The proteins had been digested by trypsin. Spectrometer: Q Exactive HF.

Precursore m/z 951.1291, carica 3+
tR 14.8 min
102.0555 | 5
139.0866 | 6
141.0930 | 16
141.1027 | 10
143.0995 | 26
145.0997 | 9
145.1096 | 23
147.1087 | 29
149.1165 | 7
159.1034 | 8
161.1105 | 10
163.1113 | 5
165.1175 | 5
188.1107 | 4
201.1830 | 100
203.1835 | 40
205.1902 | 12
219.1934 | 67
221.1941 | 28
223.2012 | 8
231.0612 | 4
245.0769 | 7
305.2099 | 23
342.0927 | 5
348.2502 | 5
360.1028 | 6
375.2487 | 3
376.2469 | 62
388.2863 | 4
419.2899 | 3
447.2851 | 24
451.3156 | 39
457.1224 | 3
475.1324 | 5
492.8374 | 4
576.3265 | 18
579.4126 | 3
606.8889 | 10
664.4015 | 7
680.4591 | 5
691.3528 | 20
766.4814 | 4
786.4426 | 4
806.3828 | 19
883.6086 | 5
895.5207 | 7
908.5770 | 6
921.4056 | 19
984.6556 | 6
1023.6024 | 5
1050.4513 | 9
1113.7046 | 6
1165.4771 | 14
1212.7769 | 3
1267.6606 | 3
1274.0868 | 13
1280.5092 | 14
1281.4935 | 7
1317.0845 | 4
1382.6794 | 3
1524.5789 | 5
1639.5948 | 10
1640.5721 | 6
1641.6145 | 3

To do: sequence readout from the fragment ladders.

Precursor at m/z 951.1291 and 3+, hence neutral mass 2850.365 Da.

Stepping through the y ions from the C-terminus, beginning from water plus a proton (19.018):
y1 451.3156: +432.2978 = K(+304.21)
y2 883.6086: +432.2930 = K(+304.21)
y3 984.6556: +101.0470 = T
y4 1113.7046: +129.0490 = E
y5 1212.7769: +99.0723 = V
From: last y ion; to: whole peptide (MH+); difference: 1638.60 = an unresolved gap

From a start of one proton (1.007), the b ions read from the N-terminal end:
b1 376.2469: +375.2396 = A with the terminal +304.21
b2 447.2851: +71.0382 = A
b3 576.3265: +129.0414 = E
b4 691.3528: +115.0263 = D
b5 806.3828: +115.0300 = D
b6 921.4056: +115.0228 = D
b7 1050.4513: +129.0457 = E
b8 1165.4771: +115.0258 = D
b9 1280.5092: +115.0321 = D
b11 1524.5789: +244.0697 = a gap (could be D + E, or M(+15.99) + P, in either order)
b12 1639.5948: +115.0159 = D

Combined: [iTRAQ8plex]-AAEDDDEDD[244.0697]DVETK[iTRAQ8plex]K[iTRAQ8plex]. These steps give only the mass of each gap.

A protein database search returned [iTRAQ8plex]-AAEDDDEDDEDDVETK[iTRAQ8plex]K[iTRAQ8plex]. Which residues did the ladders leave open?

Gap 244.0697 -> ED (244.070)
Whole peptide: calculated 2850.366 Da, measured 2850.365.

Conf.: 99%
Ion assignments: 102.0555 -> Imm-E; 305.2099 -> cleaved tag; 342.0927 -> internal-EDD-H2O; 348.2502 -> a1; 360.1028 -> internal-EDD; 376.2469 -> b1; 419.2899 -> a2; 447.2851 -> b2; 451.3156 -> y1; 475.1324 -> internal-EDDD; 492.8374 -> y3²⁺; 576.3265 -> b3; 606.8889 -> y5²⁺; 664.4015 -> y6²⁺; 691.3528 -> b4; 786.4426 -> y8²⁺; 806.3828 -> b5; 883.6086 -> y2; 921.4056 -> b6; 984.6556 -> y3; 1050.4513 -> b7; 1113.7046 -> y4; 1165.4771 -> b8; 1212.7769 -> y5; 1280.5092 -> b9; 1524.5789 -> b11; 1639.5948 -> b12